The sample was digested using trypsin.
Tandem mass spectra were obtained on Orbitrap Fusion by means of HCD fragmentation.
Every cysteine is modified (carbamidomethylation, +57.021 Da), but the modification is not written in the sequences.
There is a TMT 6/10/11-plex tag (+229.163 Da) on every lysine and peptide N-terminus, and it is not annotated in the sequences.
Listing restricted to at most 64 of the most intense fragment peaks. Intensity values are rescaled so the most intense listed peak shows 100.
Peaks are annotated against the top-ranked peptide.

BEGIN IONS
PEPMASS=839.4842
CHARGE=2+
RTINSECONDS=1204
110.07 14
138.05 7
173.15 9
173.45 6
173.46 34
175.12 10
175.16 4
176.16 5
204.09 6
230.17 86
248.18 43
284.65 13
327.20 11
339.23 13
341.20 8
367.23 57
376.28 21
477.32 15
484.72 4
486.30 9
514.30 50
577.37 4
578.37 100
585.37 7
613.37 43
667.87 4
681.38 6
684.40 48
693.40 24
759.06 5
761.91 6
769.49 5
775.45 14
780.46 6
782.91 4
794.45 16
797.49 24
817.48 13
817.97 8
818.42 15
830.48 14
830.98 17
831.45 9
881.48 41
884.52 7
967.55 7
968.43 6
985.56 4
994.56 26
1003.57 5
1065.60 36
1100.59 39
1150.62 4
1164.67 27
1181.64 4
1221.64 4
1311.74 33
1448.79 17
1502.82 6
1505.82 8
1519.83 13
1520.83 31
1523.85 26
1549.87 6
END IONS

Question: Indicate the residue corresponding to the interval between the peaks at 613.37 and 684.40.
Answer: With a residue mass of 71.04, alanine (A) matches the gap of 71.03.

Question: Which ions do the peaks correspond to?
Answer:
  578.37 y3
  230.17 whole tag
  367.23 b1
  514.30 b2
  684.40 b4
  613.37 b3
  881.48 y6
  1100.59 b8
  1065.60 y8
  1311.74 y10
  1164.67 y9
  994.56 y7
  693.40 y4
  797.49 b5
  376.28 y1
  830.98 prec-NH3++
  794.45 y5
  477.32 y2
  110.07 imm. H
  830.48 prec-H2O++
  339.23 a1
  486.30 a2
  884.52 b6
  967.55 b7-H2O
  585.37 a3
  769.49 a5

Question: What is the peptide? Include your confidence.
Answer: HFVALSTN[+0.9840]TTK [high, 99%]

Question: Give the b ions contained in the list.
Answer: b1, b2, b3, b4, b5, b6 and b8.

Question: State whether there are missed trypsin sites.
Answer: Zero missed sites.

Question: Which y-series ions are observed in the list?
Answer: y1, y2, y3, y4, y5, y6, y7, y8, y9 and y10.